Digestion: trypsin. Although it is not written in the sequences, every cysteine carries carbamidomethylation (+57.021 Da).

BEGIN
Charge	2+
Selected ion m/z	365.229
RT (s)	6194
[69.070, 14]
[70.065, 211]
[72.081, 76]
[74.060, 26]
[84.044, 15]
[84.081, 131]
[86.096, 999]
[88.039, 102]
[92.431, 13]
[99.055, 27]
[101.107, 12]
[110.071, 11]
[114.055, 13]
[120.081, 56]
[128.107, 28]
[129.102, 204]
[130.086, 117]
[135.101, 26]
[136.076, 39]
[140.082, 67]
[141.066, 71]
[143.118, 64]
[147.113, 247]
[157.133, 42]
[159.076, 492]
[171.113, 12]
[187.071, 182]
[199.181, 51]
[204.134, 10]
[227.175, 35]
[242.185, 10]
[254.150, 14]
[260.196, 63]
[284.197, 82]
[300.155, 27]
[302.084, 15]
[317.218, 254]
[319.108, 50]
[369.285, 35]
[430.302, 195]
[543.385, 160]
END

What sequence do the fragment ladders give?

Precursor (2+) at m/z 365.229: neutral mass 728.443 Da.

y ladder (C-terminus first), start = water + proton (19.018):
y1 147.113: +128.095 = K
y2 260.196: +113.083 = L/I
y3 317.218: +57.022 = G
y4 430.302: +113.084 = L/I
y5 543.385: +113.083 = L/I
The last y ion falls 186.07 short of MH+, which corresponds to a gap, perhaps W, or A + D, or E + G

Reading from the N-terminal end, the b series starts at a proton (1.007):
b 187.071: +186.064 = a gap, perhaps W, or A + D, or E + G
b 300.155: +113.084 = L/I

From these steps alone: <186.064>LLGLK. Each L may be isoleucine.

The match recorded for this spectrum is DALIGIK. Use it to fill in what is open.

- DA: calculated 186.064, observed 186.064
Total: 728.443 Da calculated, 728.443 Da from the precursor.

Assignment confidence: confident, 98%
Fragment matches: [(86.096, "Imm-L/I"), (159.076, "a2"), (317.218, "y3"), (147.113, "y1"), (129.102, "y1-18"), (430.302, "y4"), (187.071, "b2"), (543.385, "y5"), (84.081, "Imm-K-17"), (130.086, "y1-17"), (88.039, "a1"), (284.197, "int. LIG"), (143.118, "int. IG-28"), (260.196, "y2"), (199.181, "int. LI-28"), (227.175, "int. LI"), (300.155, "b3"), (101.107, "Imm-K"), (171.113, "int. IG"), (242.185, "y2-18")]